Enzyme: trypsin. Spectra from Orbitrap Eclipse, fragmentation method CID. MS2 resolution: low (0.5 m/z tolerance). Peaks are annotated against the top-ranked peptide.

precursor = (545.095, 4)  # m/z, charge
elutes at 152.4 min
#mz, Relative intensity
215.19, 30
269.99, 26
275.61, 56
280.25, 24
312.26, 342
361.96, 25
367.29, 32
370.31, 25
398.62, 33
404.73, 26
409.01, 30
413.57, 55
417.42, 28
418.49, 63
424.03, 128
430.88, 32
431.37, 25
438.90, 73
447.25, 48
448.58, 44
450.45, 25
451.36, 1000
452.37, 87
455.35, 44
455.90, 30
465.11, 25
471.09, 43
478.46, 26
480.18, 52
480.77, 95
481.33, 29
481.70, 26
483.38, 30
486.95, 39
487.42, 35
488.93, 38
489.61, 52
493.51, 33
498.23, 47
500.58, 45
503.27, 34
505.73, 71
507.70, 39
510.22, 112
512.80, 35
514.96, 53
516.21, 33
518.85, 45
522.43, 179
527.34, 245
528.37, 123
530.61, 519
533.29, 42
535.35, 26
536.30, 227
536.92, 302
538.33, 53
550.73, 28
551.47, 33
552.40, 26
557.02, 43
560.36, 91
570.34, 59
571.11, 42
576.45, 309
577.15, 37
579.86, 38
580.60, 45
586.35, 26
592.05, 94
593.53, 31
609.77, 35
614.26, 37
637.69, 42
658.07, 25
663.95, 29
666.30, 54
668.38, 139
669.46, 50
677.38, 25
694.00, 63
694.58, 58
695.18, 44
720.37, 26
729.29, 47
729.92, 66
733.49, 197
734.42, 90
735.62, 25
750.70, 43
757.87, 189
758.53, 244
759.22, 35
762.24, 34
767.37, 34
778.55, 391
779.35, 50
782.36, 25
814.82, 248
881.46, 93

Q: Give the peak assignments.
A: 451.36 [y1], 530.61 [b7^2], 814.82 [b13^2], 733.49 [b4], 757.87 [b12^2], 424.03 [b5^2], 510.22 [y7^2], 734.42 [b4 13C], 452.37 [y1 13C], 586.35 [b3]

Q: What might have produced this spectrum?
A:
  [+304.2071]-IPAFLNVVDIAGLVK[+304.2071] (very high, 99%)

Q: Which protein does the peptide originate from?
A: Obg-like ATPase 1 (Ola1, Q9CZ30), residues 84 to 98.

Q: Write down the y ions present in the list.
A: y1 and y7.